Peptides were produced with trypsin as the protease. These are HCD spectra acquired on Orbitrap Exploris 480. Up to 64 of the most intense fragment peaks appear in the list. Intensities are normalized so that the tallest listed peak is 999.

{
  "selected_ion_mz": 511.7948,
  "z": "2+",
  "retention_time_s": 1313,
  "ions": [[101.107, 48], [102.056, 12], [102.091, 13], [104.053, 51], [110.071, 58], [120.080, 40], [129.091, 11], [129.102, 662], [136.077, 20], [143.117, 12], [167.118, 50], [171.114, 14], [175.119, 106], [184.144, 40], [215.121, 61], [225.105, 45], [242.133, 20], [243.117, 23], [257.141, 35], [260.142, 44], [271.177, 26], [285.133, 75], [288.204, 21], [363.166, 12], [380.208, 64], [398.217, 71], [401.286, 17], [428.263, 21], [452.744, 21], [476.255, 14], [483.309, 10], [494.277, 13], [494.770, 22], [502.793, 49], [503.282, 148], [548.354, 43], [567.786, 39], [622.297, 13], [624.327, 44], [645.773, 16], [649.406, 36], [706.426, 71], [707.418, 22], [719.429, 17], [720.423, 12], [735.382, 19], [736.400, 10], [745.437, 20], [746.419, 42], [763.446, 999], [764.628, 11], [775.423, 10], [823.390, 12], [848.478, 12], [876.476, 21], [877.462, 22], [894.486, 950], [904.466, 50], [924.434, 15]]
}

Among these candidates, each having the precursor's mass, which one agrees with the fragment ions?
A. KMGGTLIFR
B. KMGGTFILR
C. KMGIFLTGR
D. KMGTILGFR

B - KMGGTFILR.

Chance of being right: 99%
Interpreted peaks: [(763.45, "y(7)"), (894.49, "y(8)"), (503.28, "precursor-NH3^2"), (175.12, "y(1)"), (706.43, "y(6)"), (104.05, "imm(M)"), (502.79, "precursor-H2O^2"), (101.11, "a(1)"), (260.14, "b(2)"), (548.35, "y(4)"), (746.42, "y(7)-NH3"), (120.08, "imm(F)"), (649.41, "y(5)"), (271.18, "y(2)-NH3"), (243.12, "b(2)-NH3"), (877.46, "y(8)-NH3"), (288.20, "y(2)"), (876.48, "y(8)-H2O"), (745.44, "y(7)-H2O"), (242.13, "b(2)-H2O"), (735.38, "b(7)"), (401.29, "y(3)"), (622.30, "b(6)"), (363.17, "internal-GGTF"), (848.48, "b(8)")]